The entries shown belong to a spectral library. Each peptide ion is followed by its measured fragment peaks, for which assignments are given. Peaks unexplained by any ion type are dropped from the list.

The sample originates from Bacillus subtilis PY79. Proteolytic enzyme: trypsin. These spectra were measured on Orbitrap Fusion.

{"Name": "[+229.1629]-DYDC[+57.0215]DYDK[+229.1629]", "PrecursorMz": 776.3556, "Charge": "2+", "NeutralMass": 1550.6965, "mz": [136.076,230.171,345.198,376.277,480.268,491.305,508.263,623.290,654.369,755.327,769.396,783.321,898.348,929.427,1033.417,1044.453,1061.411,1176.439,1207.515], "intensity": [6,100,51,66,13,14,12,63,35,9,7,7,69,23,6,8,9,40,15], "annotation": ["imm. Y","whole tag","b1","y1","a2","y2","b2","b3","y3","a4","y4","b4","b5","y5","a6","y6","b6","b7","y7"]}
Assignment confidence: 99%

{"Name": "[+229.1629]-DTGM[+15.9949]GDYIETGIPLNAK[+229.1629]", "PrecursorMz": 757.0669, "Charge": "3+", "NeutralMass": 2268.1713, "mz": [136.076,230.171,376.277,447.314,503.268,561.357,650.307,674.441,771.494,822.352,921.417,985.415,1098.498], "intensity": [64,93,100,25,11,41,16,18,95,76,19,65,10], "annotation": ["imm. Y","whole tag","y1","y2","b3","y3","b4","y4","y5","b6","b7-CH4SO","b7","b8"]}
Assignment confidence: 99%

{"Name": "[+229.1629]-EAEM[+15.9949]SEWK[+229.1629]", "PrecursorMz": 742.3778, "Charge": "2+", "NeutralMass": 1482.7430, "mz": [230.171,331.219,359.214,376.277,402.256,430.251,531.299,559.294,562.356,642.332,691.400,710.382,729.362,778.433,858.406,861.471,990.510,1044.486,1061.547], "intensity": [88,15,22,48,7,18,25,24,28,11,15,100,8,19,19,16,6,9,15], "annotation": ["whole tag","a1","b1","y1","a2","b2","a3","b3","y2","b4-CH4SO","y3","prec-CH4SO²⁺","b5-CH4SO","y4","b6-CH4SO","y5-CH4SO","y6-CH4SO","b7-CH4SO","y7-CH4SO"]}
Assignment confidence: 99%